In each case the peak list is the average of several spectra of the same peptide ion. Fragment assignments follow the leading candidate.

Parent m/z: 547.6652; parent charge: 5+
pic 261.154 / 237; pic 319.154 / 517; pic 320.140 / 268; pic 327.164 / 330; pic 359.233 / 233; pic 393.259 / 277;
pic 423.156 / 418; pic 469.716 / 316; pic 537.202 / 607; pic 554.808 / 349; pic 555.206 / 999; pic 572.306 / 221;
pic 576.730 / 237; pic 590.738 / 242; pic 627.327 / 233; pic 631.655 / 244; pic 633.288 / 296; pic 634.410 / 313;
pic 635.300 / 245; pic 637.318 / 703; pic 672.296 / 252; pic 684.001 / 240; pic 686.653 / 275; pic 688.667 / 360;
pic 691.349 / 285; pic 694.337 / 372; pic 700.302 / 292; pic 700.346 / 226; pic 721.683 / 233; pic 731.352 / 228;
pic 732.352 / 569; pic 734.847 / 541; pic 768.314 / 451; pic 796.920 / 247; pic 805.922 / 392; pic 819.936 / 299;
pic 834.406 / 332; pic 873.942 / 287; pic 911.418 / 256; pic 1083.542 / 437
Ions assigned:
m/z 319.154: y3 +N[Deamidated]GK
m/z 633.288: y6 +AGW
m/z 732.352: y7 +V
m/z 1083.542: y10 +LHT
m/z 627.327: y12(2+) +GI
m/z 691.349: y13(2+) +Q
m/z 694.337: y19(3+)
m/z 555.206: b5
m/z 423.156: b4-H2O
m/z 537.202: b5-H2O
Peptide: HDSTNVGDYHNLQGILHTVAGWN[Deamidated]GK, probability 0.90
Chemical formula: C119H176N36O39; Explained intensity: 34%

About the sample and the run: This one is from Zea mays. Fragmentation used: CID.